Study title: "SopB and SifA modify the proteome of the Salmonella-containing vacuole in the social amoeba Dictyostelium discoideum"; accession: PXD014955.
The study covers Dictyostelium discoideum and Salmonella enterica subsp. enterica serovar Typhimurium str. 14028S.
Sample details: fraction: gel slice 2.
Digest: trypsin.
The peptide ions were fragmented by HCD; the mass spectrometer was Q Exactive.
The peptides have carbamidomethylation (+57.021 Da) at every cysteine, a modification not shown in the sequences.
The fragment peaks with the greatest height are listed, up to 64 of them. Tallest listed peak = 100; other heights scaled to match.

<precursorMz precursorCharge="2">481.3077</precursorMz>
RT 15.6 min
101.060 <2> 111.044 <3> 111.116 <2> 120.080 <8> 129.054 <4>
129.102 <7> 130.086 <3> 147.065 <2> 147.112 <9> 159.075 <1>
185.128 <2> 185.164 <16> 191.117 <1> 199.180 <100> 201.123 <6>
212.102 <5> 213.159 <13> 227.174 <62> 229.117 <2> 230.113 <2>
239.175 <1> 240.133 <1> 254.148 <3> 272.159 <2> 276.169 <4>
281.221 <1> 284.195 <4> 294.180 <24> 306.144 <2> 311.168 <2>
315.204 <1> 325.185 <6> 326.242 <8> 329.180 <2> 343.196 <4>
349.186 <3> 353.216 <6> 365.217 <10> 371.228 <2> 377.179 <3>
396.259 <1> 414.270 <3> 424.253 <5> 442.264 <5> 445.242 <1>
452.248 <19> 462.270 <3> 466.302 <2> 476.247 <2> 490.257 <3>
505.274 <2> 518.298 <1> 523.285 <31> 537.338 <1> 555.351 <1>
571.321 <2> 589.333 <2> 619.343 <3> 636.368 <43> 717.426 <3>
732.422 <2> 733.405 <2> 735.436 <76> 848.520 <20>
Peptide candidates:
1) ILVLASAFK (prob. 0.99)
Error: +0.0 ppm
Cleavages seen: 8 of 8
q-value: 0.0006
Precursor neutral mass: 960.601 Da
Residues whose order the peaks leave open: none
Identified fragments:
mz,ion
147.112,y1
294.180,y2
365.217,y3
452.248,y4
523.285,y5
636.368,y6
735.436,y7
848.520,y8
227.174,b2
326.242,b3
129.102,y1-18
130.086,y1-17
276.169,y2-18
505.274,y5-18
619.343,y6-17
717.426,y7-18
199.180,a2
159.075,int AS
185.128,int LA
185.164,int LV-28
212.102,int ASA-18
213.159,int LV
230.113,int ASA
254.148,int LAS-18
272.159,int LAS
284.195,int VLA
306.144,int SAF
343.196,int LASA
371.228,int VLAS
377.179,int ASAF
120.080,Imm-F